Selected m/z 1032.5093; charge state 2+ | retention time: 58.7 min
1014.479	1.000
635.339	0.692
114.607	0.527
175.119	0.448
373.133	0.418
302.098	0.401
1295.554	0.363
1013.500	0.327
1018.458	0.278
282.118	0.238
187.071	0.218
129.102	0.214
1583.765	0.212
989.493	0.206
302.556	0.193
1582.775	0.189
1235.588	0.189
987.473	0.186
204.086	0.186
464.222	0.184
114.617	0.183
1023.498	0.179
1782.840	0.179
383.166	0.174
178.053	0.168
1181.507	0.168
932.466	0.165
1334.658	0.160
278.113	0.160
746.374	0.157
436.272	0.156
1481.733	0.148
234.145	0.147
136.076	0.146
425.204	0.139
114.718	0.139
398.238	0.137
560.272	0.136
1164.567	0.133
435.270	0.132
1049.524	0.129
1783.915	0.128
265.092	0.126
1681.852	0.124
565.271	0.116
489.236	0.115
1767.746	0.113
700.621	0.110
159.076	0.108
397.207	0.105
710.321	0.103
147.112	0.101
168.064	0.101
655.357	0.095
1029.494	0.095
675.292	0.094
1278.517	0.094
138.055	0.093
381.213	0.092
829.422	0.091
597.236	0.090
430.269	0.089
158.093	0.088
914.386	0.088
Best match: SH(cam)TVTFVADENGYRPSVK 60%; or (cam)-SHTVTFVADENGYRPSVK 10%
The peaks do not settle the modification site.
Neutral mass: 2063.004 Da
Peaks accounted for (top candidate):
147.112	y1
430.269	y4
1049.524	y9
1164.567	y10
1235.588	y11
1334.658	y12
1481.733	y13
1582.775	y14
1681.852	y15
282.118	b2
383.166	b3
829.422	b7
129.102	y1-H2O
464.222	b4-H2O
565.271	b5-H2O
1023.498	parent-H2O++
136.076	imm(Y)
1583.765	y14 M+1

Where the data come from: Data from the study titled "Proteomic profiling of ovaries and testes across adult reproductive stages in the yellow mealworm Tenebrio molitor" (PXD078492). The sample under study is from Tenebrio molitor. Experimental condition: material: ovary; time: 1 days post-eclosion. The peptides result from digestion with trypsin. Mass spectrometer Q Exactive HF, fragmentation HCD.